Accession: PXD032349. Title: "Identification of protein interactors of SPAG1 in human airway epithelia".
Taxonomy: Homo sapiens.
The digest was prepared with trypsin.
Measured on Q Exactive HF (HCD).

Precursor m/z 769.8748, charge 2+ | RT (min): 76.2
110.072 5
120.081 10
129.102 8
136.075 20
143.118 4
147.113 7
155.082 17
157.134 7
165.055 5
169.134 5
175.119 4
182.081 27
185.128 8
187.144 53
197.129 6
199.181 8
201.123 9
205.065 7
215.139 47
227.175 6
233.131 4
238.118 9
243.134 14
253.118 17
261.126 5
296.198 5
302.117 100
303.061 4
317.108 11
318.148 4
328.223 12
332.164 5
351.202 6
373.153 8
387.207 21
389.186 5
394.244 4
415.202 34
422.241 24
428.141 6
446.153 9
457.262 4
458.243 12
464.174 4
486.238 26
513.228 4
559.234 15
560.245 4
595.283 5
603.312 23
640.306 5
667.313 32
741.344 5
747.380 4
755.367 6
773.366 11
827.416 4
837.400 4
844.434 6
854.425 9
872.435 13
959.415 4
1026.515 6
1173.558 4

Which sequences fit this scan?
1. TILESNDVPGM[Oxidation]LAY 0.98

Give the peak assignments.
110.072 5 ?
120.081 10 ?
129.102 8 ?
136.075 20 Imm-Y
143.118 4 ?
147.113 7 ?
155.082 17 ?
157.134 7 ?
165.055 5 ?
169.134 5 ?
175.119 4 ?
182.081 27 y1
185.128 8 ?
187.144 53 a2
197.129 6 b2-H2O
199.181 8 ?
201.123 9 ?
205.065 7 ?
215.139 47 b2
227.175 6 ?
233.131 4 ?
238.118 9 ?
243.134 14 ?
253.118 17 y2
261.126 5 ?
296.198 5 ?
302.117 100 int PGM[Oxidation]
303.061 4 ?
317.108 11 int SND
318.148 4 int GM[Oxidation]L
328.223 12 b3
332.164 5 int M[Oxidation]LA
351.202 6 ?
373.153 8 ?
387.207 21 ?
389.186 5 int GM[Oxidation]LA
394.244 4 ?
415.202 34 int PGM[Oxidation]L
422.241 24 ?
428.141 6 ?
446.153 9 int ESND
457.262 4 b4
458.243 12 ?
464.174 4 ?
486.238 26 int PGM[Oxidation]LA
513.228 4 ?
559.234 15 ?
560.245 4 ?
595.283 5 ?
603.312 23 y6-CH4SO
640.306 5 ?
667.313 32 y6
741.344 5 ?
747.380 4 ?
755.367 6 ?
773.366 11 b7
827.416 4 ?
837.400 4 ?
844.434 6 ?
854.425 9 b8-H2O
872.435 13 b8
959.415 4 ?
1026.515 6 b10
1173.558 4 b11

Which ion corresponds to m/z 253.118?
It is y2 at m/z 253.118: the last 2 residues (AY), charge 1+.